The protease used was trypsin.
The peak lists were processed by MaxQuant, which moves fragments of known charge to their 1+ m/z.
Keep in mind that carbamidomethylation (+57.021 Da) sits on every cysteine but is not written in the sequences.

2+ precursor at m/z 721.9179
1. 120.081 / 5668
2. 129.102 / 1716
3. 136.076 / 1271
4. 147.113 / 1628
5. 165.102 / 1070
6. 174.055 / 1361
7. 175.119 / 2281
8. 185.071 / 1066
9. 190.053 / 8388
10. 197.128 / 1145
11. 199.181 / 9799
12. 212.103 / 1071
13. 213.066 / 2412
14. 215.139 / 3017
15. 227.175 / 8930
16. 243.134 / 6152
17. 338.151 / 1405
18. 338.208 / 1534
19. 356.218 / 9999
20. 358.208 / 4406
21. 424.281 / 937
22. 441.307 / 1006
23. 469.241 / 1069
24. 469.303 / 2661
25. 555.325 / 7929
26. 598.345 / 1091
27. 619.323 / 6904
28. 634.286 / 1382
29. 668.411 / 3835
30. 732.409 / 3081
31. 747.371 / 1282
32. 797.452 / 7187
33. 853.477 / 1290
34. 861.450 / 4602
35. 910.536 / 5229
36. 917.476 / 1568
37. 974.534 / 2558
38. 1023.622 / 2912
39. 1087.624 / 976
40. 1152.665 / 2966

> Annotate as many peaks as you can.
* 175.119 = y(1)
* 199.181 = a(2)
* 227.175 = b(2)
* 338.208 = b(3)-H2O
* 356.218 = b(3)
* 441.307 = a(4)
* 469.303 = b(4)
* 555.325 = y(5)-CH4SO
* 619.323 = y(5)
* 668.411 = y(6)-CH4SO
* 732.409 = y(6)
* 797.452 = y(7)-CH4SO
* 861.450 = y(7)
* 910.536 = y(8)-CH4SO
* 974.534 = y(8)
* 1023.622 = y(9)-CH4SO
* 1087.624 = y(9)
* 1152.665 = y(10)-CH4SO

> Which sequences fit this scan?
LLELLELPSLM[Oxidation]R (prob. 99%)

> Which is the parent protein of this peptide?
Conserved oligomeric Golgi complex subunit 8 (LOC118268922, A0A2H1X0R0, Spodoptera frugiperda), residues 133 to 144 (not unique: other genes encoding it, 1).

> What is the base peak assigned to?
The m/z 356.218 peak is b(3), meaning the first 3 residues (LLE), charge 1+.

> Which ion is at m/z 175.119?
The ion at m/z 175.119 is y(1), corresponding to the last residue (R), charge 1+.